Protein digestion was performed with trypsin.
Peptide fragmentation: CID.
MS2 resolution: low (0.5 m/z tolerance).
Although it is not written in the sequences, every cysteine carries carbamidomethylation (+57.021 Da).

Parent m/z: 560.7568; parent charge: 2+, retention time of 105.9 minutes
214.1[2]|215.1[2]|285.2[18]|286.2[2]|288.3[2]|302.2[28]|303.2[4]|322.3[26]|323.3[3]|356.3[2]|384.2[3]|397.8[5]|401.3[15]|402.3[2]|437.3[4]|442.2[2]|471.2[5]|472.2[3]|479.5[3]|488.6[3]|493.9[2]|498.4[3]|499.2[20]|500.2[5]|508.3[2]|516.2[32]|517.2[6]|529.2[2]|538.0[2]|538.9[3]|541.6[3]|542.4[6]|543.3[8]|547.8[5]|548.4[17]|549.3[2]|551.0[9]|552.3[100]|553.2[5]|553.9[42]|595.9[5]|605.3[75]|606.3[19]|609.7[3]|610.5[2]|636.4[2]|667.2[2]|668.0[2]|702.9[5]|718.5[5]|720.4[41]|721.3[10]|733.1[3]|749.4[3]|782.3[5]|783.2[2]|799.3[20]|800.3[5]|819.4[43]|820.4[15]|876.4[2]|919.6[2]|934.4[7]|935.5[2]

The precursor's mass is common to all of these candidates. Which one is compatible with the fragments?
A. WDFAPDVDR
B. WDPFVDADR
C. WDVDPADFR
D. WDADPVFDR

C
Tally of matched b and y ions: 3 for A, 4 for B, 11 for C and 5 for D.

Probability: 99%
Fragment matches:
302.2: b2+
322.3: y2+
401.3: b3+
402.3: b3+ isotope
437.3: y3+
499.2: b4-NH3+
500.2: b4-NH3+ isotope
508.3: y4+
516.2: b4+
517.2: b4+ isotope
605.3: y5+
606.3: y5+ isotope
720.4: y6+
721.3: y6+ isotope
799.3: b7+
800.3: b7+ isotope
819.4: y7+
820.4: y7+ isotope
934.4: y8+
935.5: y8+ isotope